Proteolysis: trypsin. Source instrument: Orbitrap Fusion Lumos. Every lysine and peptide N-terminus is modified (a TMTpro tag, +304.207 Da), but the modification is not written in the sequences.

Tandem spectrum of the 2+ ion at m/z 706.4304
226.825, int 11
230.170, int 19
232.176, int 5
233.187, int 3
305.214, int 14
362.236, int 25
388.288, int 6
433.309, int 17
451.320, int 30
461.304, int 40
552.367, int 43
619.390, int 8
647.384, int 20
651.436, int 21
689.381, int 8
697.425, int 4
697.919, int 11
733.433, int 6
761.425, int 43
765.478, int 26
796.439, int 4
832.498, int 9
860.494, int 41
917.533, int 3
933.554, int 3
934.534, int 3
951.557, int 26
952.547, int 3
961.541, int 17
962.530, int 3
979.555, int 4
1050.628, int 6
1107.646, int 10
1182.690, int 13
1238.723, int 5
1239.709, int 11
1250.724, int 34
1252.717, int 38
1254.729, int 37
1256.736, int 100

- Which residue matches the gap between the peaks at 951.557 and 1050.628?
  Gap of 99.071 observed, consistent with residue mass 99.068 for valine (V).

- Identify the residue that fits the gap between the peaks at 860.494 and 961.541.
  Difference 101.047, in line with threonine (T) (residue mass 101.048).

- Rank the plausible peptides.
  GVWNVTK, probability 99%

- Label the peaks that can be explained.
  761.425 [b4]; 552.367 [y2]; 860.494 [b5]; 461.304 [b2]; 451.320 [y1]; 951.557 [y5]; 765.478 [y4]; 362.236 [b1]; 651.436 [y3]; 647.384 [b3]; 961.541 [b6]; 433.309 [a2]; 305.214 [intact tag]; 697.919 [precursor-17^2+]; 832.498 [a5]; 619.390 [a3]; 733.433 [a4]; 1050.628 [y6]; 697.425 [precursor-18^2+]; 933.554 [y5-18]; 934.534 [y5-17]

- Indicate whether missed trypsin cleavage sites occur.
  Missed sites: 0.

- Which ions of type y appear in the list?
  y1, y2, y3, y4, y5 and y6.

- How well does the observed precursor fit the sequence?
  The deviation from the calculated m/z of 706.4313 is -1.3 ppm.

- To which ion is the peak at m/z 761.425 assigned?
  The ion observed at m/z 761.425 is b4. It represents the first 4 residues (GVWN), charge 1+.